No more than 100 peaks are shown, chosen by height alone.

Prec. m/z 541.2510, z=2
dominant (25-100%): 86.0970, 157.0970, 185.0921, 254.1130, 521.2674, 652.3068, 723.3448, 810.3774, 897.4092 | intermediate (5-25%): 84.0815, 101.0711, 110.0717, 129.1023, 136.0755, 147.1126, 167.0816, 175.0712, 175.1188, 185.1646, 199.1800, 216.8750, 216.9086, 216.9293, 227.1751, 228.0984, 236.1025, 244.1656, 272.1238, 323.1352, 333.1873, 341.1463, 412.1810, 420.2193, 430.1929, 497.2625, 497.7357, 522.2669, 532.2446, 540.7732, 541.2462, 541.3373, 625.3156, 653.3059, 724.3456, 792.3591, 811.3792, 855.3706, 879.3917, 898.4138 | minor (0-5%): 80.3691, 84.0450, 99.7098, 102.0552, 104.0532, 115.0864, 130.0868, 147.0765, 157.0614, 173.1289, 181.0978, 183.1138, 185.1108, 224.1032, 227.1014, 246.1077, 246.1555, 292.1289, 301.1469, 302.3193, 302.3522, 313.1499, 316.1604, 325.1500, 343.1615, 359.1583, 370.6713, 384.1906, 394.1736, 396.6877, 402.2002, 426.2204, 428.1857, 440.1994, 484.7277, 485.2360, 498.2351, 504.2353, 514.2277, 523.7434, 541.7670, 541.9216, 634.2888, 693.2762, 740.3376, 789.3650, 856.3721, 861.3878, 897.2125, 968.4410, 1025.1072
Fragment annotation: 104.05 -> imm M | 147.08 -> internal SS-CO | 157.06 -> internal SS-H2O | 157.10 -> a(2) | 167.08 -> b(2)-H2O | 175.07 -> internal SS | 175.12 -> y(1) | 185.09 -> b(2) | 228.10 -> internal SSA-H2O | 246.11 -> internal SSA | 246.16 -> y(2) | 254.11 -> b(3)-H2O | 272.12 -> b(3) | 316.16 -> y(3)-NH3 | 333.19 -> y(3) | 341.15 -> b(4)-H2O | 343.16 -> internal PSSA | 359.16 -> b(4) | 396.69 -> y(8)-H2O^2 | 402.20 -> a(5) | 412.18 -> b(5)-H2O | 420.22 -> y(4) | 430.19 -> b(5) | 440.20 -> y(9)-H2O^2 | 497.74 -> y(10)^2 | 498.24 -> y(10)^2+i | 521.27 -> y(5) | 522.27 -> y(5)+i | 532.24 -> precursor-H2O^2 | 541.25 -> precursor^2 | 652.31 -> y(6) | 653.31 -> y(6)+i | 723.34 -> y(7) | 724.35 -> y(7)+i | 792.36 -> y(8)-H2O | 810.38 -> y(8) | 811.38 -> y(8)+i | 879.39 -> y(9)-H2O | 897.41 -> y(9) | 898.41 -> y(9)+i
Peptide call: SPSSAMTSSAR - 99%
Mods: none | Elemental formula: C41H72N14O18S | Calculated mass: 1080.4870 Da | Precursor error: +0.4 ppm | Share of listed intensity explained: 67% | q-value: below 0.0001 | Order not fixed by the main ion series: none

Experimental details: The specimen is from Giardia duodenalis assemblage B. Conditions of this sample: strain: WBC6; material: trophozoites; genotype: wild type (untransfected); medium: modified TYI-S-33. Protease for the digest: trypsin. Spectra from Q Exactive HF, fragmentation method HCD.